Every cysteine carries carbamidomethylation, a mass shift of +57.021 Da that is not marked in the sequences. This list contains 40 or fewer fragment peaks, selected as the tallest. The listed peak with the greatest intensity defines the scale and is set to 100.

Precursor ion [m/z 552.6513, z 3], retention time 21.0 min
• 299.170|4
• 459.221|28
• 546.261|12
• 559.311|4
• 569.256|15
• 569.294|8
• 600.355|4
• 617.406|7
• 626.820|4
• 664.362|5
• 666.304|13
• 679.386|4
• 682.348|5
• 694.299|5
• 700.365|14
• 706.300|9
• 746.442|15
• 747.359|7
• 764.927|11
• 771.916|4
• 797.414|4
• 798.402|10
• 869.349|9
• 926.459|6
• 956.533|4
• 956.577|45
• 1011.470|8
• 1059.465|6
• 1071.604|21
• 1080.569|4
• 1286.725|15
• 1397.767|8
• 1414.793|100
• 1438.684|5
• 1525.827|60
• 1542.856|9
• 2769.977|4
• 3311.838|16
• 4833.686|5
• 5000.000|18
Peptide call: LQGASKDPIEQTIKK (99%)
Modifications: none
Molecular formula: C72H126N20O24
Calculated monoisotopic mass: 1654.9254 Da
Precursor error: +4.0 ppm
Intensity explained: 61%
Measured neutral mass: 1654.932 Da
Order not shown by the fragments: Q11-K15
Annotation:
617.406 → y5
746.442 → y6
956.577 → y8
1071.604 → y9
600.355 → y10++
1286.725 → y11
679.386 → y12++
1414.793 → y13
1542.856 → y14
771.916 → y14++
299.170 → b3
700.365 → b7
797.414 → b8
1397.767 → y13-NH3
1525.827 → y14-NH3
682.348 → b7-H2O
569.294 → int PIEQT

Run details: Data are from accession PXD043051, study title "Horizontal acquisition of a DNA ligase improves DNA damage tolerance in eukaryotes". This one is from Adineta vaga. Conditions of this sample: material: whole animal soluble protein extract. Cleaved with trypsin. The peptides were measured on timsTOF Pro.